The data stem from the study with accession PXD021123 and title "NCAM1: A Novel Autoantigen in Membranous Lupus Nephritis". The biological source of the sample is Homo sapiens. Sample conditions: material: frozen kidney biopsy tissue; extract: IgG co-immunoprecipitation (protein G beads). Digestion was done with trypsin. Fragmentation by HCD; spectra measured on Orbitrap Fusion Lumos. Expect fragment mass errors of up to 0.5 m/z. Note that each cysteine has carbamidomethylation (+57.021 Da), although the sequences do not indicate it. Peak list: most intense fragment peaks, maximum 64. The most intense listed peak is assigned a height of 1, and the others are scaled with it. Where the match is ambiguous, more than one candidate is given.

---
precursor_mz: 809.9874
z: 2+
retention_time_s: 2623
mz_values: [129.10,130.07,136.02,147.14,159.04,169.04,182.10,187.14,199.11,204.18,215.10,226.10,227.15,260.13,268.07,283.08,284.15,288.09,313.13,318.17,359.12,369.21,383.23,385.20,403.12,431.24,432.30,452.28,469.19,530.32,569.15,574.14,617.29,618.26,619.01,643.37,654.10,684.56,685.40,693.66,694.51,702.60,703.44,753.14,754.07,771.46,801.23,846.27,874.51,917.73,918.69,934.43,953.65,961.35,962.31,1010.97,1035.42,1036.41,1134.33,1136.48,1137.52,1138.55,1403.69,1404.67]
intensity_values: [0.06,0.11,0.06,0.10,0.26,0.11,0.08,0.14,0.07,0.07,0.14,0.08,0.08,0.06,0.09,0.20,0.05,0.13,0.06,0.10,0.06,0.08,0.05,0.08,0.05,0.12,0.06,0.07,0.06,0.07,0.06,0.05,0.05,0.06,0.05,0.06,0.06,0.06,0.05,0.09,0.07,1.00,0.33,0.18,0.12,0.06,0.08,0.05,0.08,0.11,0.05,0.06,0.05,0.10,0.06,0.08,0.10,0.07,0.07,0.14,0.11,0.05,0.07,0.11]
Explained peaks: none made
Sequences that fit: unassigned
Neutral mass: 1617.960 Da